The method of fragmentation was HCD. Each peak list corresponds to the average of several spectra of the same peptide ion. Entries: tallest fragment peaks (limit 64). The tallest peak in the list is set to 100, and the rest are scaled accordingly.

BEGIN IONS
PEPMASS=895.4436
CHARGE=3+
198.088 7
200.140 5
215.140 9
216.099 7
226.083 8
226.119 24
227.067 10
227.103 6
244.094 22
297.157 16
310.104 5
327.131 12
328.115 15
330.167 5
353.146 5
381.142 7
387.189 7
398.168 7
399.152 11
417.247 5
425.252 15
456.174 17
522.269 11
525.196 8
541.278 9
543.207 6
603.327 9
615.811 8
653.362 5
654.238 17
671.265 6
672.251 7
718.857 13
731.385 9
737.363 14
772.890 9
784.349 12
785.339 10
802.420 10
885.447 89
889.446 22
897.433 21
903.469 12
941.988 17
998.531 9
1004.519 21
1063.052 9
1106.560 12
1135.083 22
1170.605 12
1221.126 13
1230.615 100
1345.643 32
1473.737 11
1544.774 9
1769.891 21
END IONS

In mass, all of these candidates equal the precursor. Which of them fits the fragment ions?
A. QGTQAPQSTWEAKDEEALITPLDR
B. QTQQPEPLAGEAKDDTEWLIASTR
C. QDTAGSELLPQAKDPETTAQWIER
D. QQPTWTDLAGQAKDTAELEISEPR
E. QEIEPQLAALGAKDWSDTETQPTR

Best fit: C

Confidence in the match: near certain
What each peak is:
* 417.247 = y3+
* 603.327 = y4+
* 731.385 = y5+
* 802.420 = y6+
* 903.469 = y7+
* 1004.519 = y8+
* 1230.615 = y10+
* 615.811 = y10++
* 1345.643 = y11+
* 1473.737 = y12+
* 1544.774 = y13+
* 772.890 = y13++
* 1769.891 = y15+
* 885.447 = y15++
* 998.531 = y17++
* 1063.052 = y18++
* 1106.560 = y19++
* 1135.083 = y20++
* 1170.605 = y21++
* 1221.126 = y22++
* 244.094 = b2+
* 226.083 = b2-H2O+
* 227.067 = b2-NH3+
* 327.131 = b3-H2O+
* 328.115 = b3-NH3+
* 398.168 = b4-H2O+
* 399.152 = b4-NH3+
* 456.174 = b5-NH3+
* 543.207 = b6-NH3+
* 671.265 = b7-H2O+
* 672.251 = b7-NH3+
* 784.349 = b8-H2O+
* 785.339 = b8-NH3+
* 897.433 = b9-H2O+
* 718.857 = b14-H2O++
* 216.099 = a2+
* 889.446 = precursor-H2O+++
* 200.140 = internal AK
* 226.119 = internal PQ
* 227.103 = internal PE
* 297.157 = internal PQA
* 330.167 = internal SEL
* 387.189 = internal GSEL
* 425.252 = internal PQAK